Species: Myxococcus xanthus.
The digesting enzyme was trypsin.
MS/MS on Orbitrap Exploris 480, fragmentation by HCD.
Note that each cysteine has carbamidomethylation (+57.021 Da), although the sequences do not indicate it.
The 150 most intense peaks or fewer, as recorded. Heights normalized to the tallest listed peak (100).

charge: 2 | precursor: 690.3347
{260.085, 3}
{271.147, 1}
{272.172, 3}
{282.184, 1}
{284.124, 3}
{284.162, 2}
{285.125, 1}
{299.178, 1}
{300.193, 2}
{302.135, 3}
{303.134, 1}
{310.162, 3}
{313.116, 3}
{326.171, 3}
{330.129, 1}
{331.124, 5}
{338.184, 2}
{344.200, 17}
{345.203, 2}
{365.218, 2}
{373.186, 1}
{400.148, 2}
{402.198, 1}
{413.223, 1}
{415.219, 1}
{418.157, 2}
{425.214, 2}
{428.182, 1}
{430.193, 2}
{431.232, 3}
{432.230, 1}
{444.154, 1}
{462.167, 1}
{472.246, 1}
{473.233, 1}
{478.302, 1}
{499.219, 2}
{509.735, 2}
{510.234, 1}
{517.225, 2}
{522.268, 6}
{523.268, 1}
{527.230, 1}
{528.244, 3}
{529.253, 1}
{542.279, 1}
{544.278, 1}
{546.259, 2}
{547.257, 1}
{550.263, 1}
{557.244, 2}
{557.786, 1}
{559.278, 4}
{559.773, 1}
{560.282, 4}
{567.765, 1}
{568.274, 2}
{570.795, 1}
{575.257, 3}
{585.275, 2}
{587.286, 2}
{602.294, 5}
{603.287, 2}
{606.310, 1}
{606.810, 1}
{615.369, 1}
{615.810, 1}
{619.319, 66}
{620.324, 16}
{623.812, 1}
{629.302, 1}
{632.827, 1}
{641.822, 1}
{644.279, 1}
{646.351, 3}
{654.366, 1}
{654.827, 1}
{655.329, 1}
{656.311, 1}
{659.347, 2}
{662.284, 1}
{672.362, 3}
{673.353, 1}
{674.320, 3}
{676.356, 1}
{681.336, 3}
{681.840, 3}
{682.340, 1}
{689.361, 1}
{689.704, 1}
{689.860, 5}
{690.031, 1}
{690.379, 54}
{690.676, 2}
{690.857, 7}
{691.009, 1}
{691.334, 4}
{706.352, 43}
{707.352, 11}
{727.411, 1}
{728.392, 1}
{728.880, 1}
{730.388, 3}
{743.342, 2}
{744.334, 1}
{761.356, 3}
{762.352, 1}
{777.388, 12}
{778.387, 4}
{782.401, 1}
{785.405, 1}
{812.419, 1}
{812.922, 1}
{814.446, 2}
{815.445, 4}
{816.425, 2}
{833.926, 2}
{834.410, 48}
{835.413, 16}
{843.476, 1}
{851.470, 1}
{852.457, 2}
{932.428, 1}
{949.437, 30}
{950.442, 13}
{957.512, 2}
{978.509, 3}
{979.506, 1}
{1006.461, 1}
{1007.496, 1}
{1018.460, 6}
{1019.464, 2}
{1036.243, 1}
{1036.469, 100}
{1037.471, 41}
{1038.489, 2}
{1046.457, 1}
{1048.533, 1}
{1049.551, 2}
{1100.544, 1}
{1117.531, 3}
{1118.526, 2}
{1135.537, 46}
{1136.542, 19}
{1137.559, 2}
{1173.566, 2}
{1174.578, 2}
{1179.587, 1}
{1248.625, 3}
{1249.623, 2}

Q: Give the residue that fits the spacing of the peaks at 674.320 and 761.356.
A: Observed difference: 87.036. Matching residue: serine (S). Residue mass: 87.032.

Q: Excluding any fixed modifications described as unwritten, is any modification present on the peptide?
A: No reportable modification.

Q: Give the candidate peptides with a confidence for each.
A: MLVSDGASPPSYR (99%)

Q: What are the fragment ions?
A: 338.184 y2, 425.214 y3, 522.268 y4, 619.319 y5, 706.352 y6, 777.388 y7, 834.410 y8, 949.437 y9, 1036.469 y10, 1135.537 y11, 568.274 y11++, 1248.625 y12, 344.200 b3, 431.232 b4, 546.259 b5, 674.320 b7, 761.356 b8, 602.294 y5-NH3, 1018.460 y10-H2O, 509.735 y10-H2O++, 1117.531 y11-H2O, 615.810 y12-H2O++, 413.223 b4-H2O, 528.244 b5-H2O, 585.275 b6-H2O, 656.311 b7-H2O, 743.342 b8-H2O, 681.336 p-H2O++, 260.085 SDG internal, 284.124 VSD-H2O internal, 300.193 LVS internal, 302.135 VSD internal, 331.124 SDGA internal, 415.219 LVSD internal, 285.125 VSD-H2O internal isotope, 345.203 b3 isotope, 510.234 y10-H2O++ isotope, 523.268 y4 isotope, 547.257 b5 isotope, 620.324 y5 isotope, 681.840 p-H2O++ isotope, 682.340 p-H2O++ 2nd isotope, 707.352 y6 isotope, 762.352 b8 isotope, 778.387 y7 isotope, 835.413 y8 isotope, 950.442 y9 isotope, 1019.464 y10-H2O isotope, 1037.471 y10 isotope, 1118.526 y11-H2O isotope, 1136.542 y11 isotope, 1249.623 y12 isotope

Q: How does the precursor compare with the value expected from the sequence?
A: The expected m/z is 690.3348, making the error -0.2 ppm.